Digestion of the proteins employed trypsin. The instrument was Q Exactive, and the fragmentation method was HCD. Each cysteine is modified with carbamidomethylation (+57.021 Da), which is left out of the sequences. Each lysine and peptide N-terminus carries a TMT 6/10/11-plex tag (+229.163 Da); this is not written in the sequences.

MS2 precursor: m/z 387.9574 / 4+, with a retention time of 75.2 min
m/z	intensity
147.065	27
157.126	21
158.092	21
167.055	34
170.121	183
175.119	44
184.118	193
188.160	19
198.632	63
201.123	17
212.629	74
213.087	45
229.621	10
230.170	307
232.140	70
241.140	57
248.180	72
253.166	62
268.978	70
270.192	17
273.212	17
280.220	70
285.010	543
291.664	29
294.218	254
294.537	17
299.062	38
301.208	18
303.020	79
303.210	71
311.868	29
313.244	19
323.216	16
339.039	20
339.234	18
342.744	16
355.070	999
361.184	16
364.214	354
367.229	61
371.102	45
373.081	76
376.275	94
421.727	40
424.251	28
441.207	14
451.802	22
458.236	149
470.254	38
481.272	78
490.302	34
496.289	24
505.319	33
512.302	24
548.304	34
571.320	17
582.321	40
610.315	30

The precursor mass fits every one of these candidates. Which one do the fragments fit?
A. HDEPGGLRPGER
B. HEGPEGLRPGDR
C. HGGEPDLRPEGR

C.

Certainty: very high, 99%
Assignments:
364.214,y6^2
230.170,cleaved tag
184.118,b1^2
458.236,y4
481.272,b3
212.629,b2^2
232.140,y2
367.229,b1
241.140,b3^2
175.119,y1
582.321,a4
421.727,y7^2
470.254,y8^2
610.315,b4
424.251,b2
496.289,internal-LRPE
158.092,y1-NH3
339.234,a1
361.184,y3
441.207,y4-NH3
229.621,y4^2